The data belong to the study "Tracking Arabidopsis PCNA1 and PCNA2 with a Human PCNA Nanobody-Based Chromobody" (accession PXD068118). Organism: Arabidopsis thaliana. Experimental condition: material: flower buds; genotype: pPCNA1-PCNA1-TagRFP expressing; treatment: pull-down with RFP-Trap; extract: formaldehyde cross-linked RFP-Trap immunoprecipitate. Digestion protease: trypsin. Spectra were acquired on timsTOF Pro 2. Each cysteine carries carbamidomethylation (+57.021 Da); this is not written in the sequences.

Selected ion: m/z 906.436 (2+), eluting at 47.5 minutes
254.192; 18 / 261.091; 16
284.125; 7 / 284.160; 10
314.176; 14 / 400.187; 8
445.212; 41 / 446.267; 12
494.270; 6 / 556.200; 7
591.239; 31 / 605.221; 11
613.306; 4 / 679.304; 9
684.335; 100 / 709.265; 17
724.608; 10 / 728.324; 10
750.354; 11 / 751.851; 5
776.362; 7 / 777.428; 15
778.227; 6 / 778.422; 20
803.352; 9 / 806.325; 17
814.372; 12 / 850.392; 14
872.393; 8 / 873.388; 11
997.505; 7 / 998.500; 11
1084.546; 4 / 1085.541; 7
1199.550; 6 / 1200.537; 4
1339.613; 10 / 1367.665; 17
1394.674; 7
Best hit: LAEMPADSGYP(ox)AYLAAR 55%
Fragment matches: 777.428 = y7, 997.505 = y9, 1084.546 = y10, 1199.550 = y11, 1367.665 = y13, 684.335 = y13++, 814.372 = y15++, 314.176 = b3, 445.212 = b4, 613.306 = b6, 728.324 = b7, 872.393 = b9, 261.091 = EM internal, 284.125 = PAD internal, 591.239 = PADSGY internal